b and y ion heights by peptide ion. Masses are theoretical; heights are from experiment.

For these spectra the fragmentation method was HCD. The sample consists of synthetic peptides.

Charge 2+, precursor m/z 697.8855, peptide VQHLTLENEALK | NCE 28
{147.113, 13.0%} [y1]
{228.134, 14.0%} [b2]
{260.197, 9.0%} [y2]
{331.234, 6.0%} [y3]
{365.193, 39.0%} [b3]
{460.277, 2.0%} [y4]
{478.277, 16.0%} [b4]
{532.772, 5.0%} [b9^2]
{568.291, 2.0%} [b10^2]
{574.320, 7.0%} [y5]
{579.325, 6.0%} [b5]
{584.322, 100.0%} [y10^2]
{648.351, 9.0%} [y11^2]
{692.409, 3.0%} [b6]
{703.362, 10.0%} [y6]
{816.446, 13.0%} [y7]
{821.452, 4.0%} [b7]
{917.494, 55.0%} [y8]
{1030.578, 34.0%} [y9]
{1064.537, 6.0%} [b9]
{1167.637, 32.0%} [y10]
{1248.658, 3.0%} [b11]

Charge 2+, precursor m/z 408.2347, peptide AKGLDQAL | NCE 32
{132.102, 100.0%} [y1]
{200.139, 14.0%} [b2]
{203.139, 23.0%} [y2]
{243.140, 7.0%} [b5^2]
{257.161, 3.0%} [b3]
{307.169, 4.0%} [b6^2]
{370.245, 14.0%} [b4]
{485.272, 29.0%} [b5]
{613.330, 31.0%} [b6]
{684.367, 17.0%} [b7]

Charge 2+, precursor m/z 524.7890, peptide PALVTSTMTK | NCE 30
{147.113, 25.0%} [y1]
{169.097, 100.0%} [b2]
{248.160, 13.0%} [y2]
{282.181, 63.0%} [b3]
{379.201, 6.0%} [y3]
{381.250, 15.0%} [b4]
{480.249, 6.0%} [y4]
{567.281, 17.0%} [y5]
{668.328, 77.0%} [y6]
{767.397, 79.0%} [y7]
{880.481, 93.0%} [y8]
{951.518, 57.0%} [y9]

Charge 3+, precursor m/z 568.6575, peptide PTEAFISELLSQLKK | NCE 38
{147.113, 20.0%} [y1]
{199.108, 23.0%} [b2]
{275.208, 38.0%} [y2]
{302.195, 4.0%} [y5^2]
{328.150, 34.0%} [b3]
{358.737, 6.0%} [y6^2]
{388.292, 25.0%} [y3]
{399.187, 76.0%} [b4]
{415.279, 4.0%} [y7^2]
{479.800, 2.0%} [y8^2]
{516.350, 13.0%} [y4]
{523.316, 6.0%} [y9^2]
{546.256, 84.0%} [b5]
{579.858, 2.0%} [y10^2]
{603.382, 100.0%} [y5]
{653.392, 1.0%} [y11^2]
{659.340, 24.0%} [b6]
{688.911, 2.0%} [y12^2]
{716.466, 75.0%} [y6]
{746.372, 7.0%} [b7]
{753.432, 4.0%} [y13^2]
{829.551, 39.0%} [y7]
{875.415, 12.0%} [b8]
{958.593, 17.0%} [y8]
{988.499, 4.0%} [b9]
{1045.625, 45.0%} [y9]
{1158.709, 10.0%} [y10]
{1305.778, 3.0%} [y11]
{1376.815, 3.0%} [y12]

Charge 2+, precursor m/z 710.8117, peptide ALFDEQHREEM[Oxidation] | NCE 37
{166.053, 47.4%} [y1]
{185.128, 100.0%} [b2]
{447.224, 7.9%} [b4]
{487.703, 9.2%} [y7^2]
{545.217, 15.8%} [y8^2]
{563.767, 5.3%} [b9^2]
{580.240, 39.5%} [y4]
{618.751, 21.1%} [y9^2]
{628.289, 5.3%} [b10^2]
{717.298, 65.8%} [y5]
{845.357, 27.6%} [y6]
{974.400, 26.3%} [y7]
{1089.427, 54.0%} [y8]
{1236.495, 22.4%} [y9]

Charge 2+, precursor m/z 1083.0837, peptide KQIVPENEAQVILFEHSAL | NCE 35
{132.102, 2.0%} [y1]
{257.161, 39.0%} [b2]
{370.245, 60.0%} [b3]
{427.230, 50.0%} [y4]
{469.313, 100.0%} [b4]
{505.269, 2.0%} [b9^2]
{556.273, 13.0%} [y5]
{618.833, 11.0%} [b11^2]
{675.375, 2.0%} [b12^2]
{695.409, 3.0%} [b6]
{703.341, 17.0%} [y6]
{809.452, 2.0%} [b7]
{816.425, 18.0%} [y7]
{898.465, 2.0%} [y16^2]
{929.509, 11.0%} [y8]
{938.494, 5.0%} [b8]
{1009.531, 3.0%} [b9]
{1137.590, 7.0%} [b10]
{1156.636, 2.0%} [y10]
{1227.673, 4.0%} [y11]
{1236.658, 7.0%} [b11]
{1349.742, 2.0%} [b12]
{1470.759, 2.0%} [y13]

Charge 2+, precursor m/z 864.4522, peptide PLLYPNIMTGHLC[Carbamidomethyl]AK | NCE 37
{147.113, 3.0%} [y1]
{211.144, 100.0%} [b2]
{218.150, 3.0%} [y2]
{324.228, 36.0%} [b3]
{378.181, 15.0%} [y3]
{487.292, 7.0%} [b4]
{491.265, 11.0%} [y4]
{628.324, 7.0%} [y5]
{685.345, 11.0%} [y6]
{786.393, 14.0%} [y7]
{917.433, 12.0%} [y8]
{1030.517, 6.0%} [y9]
{1241.613, 26.0%} [y11]
{1404.676, 5.0%} [y12]

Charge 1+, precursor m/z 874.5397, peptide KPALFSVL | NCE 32
{226.155, 23.0%} [b2]
{231.170, 5.0%} [y2]
{297.192, 36.0%} [b3]
{318.202, 2.0%} [y3]
{410.276, 71.0%} [b4]
{465.271, 6.0%} [y4]
{557.345, 81.0%} [b5]
{578.355, 5.0%} [y5]
{644.377, 52.0%} [b6]
{649.392, 2.0%} [y6]
{743.445, 100.0%} [b7]
{746.445, 20.0%} [y7]

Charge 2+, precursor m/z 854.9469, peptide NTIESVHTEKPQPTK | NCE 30
{147.113, 4.0%} [y1]
{216.098, 33.0%} [b2]
{248.160, 3.0%} [y2]
{329.182, 21.0%} [b3]
{345.213, 76.0%} [y3]
{458.225, 11.0%} [b4]
{533.288, 10.0%} [y9^2]
{545.257, 7.0%} [b5]
{570.325, 55.0%} [y5]
{690.859, 23.0%} [y12^2]
{698.420, 20.0%} [y6]
{747.402, 30.0%} [y13^2]
{781.384, 24.0%} [b7]
{781.894, 14.0%} [b14^2]
{797.925, 19.0%} [y14^2]
{827.462, 17.0%} [y7]
{882.432, 14.0%} [b8]
{928.510, 47.0%} [y8]
{1011.474, 17.0%} [b9]
{1065.569, 100.0%} [y9]
{1139.569, 21.0%} [b10]
{1164.637, 16.0%} [y10]
{1251.669, 33.0%} [y11]
{1364.680, 41.0%} [b12]
{1380.712, 29.0%} [y12]

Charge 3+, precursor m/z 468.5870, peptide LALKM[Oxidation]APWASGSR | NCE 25
{175.119, 2.0%} [y1]
{185.128, 26.0%} [b2]
{203.606, 3.0%} [y4^2]
{239.124, 5.0%} [y5^2]
{262.151, 2.0%} [y2]
{298.213, 2.0%} [b3]
{319.172, 20.0%} [y3]
{322.694, 6.0%} [b6^2]
{371.220, 17.0%} [b7^2]
{380.690, 25.0%} [y7^2]
{406.204, 90.0%} [y4]
{426.307, 1.0%} [b4]
{464.260, 20.0%} [b8^2]
{477.242, 100.0%} [y5]
{499.778, 15.0%} [b9^2]
{543.294, 2.0%} [b10^2]
{553.774, 16.0%} [y10^2]
{573.343, 2.0%} [b5]
{610.316, 39.0%} [y11^2]
{644.380, 28.0%} [b6]
{645.835, 22.0%} [y12^2]
{663.321, 22.0%} [y6]
{741.433, 4.0%} [b7]
{760.374, 10.0%} [y7]
{831.411, 3.0%} [y8]
{927.512, 4.0%} [b8]
{978.446, 4.0%} [y9]

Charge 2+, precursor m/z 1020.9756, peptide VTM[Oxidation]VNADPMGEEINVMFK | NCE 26
{147.113, 5.0%} [y1]
{294.181, 17.0%} [y2]
{348.159, 37.0%} [b3]
{425.222, 21.0%} [y3]
{447.227, 17.0%} [b4]
{524.290, 4.0%} [y4]
{561.270, 14.0%} [b5]
{632.307, 25.0%} [b6]
{638.333, 13.0%} [y5]
{747.334, 43.0%} [b7]
{920.918, 6.0%} [y16^2]
{975.427, 5.0%} [b9]
{1066.524, 19.0%} [y9]
{1294.617, 100.0%} [y11]
{1409.644, 31.0%} [y12]
{1480.681, 16.0%} [y13]
{1594.724, 13.0%} [y14]

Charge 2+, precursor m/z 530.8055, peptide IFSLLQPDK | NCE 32
{147.113, 6.0%} [y1]
{261.160, 24.0%} [b2]
{262.140, 4.0%} [y2]
{348.192, 10.0%} [b3]
{359.193, 70.0%} [y3]
{461.276, 4.0%} [b4]
{487.251, 7.0%} [y4]
{600.335, 17.0%} [y5]
{713.419, 13.0%} [y6]
{800.451, 100.0%} [y7]
{947.520, 34.0%} [y8]

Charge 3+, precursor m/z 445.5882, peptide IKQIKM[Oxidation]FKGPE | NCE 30
{148.060, 5.0%} [y1]
{242.186, 15.0%} [b2]
{245.113, 22.0%} [y2]
{302.135, 19.0%} [y3]
{370.245, 14.0%} [b3]
{426.718, 10.0%} [y7^2]
{430.230, 16.0%} [y4]
{483.260, 7.0%} [y8^2]
{545.826, 4.0%} [b9^2]
{547.289, 39.0%} [y9^2]
{577.298, 15.0%} [y5]
{611.337, 100.0%} [y10^2]
{724.333, 12.0%} [y6]
{852.428, 8.0%} [y7]
{965.512, 5.0%} [y8]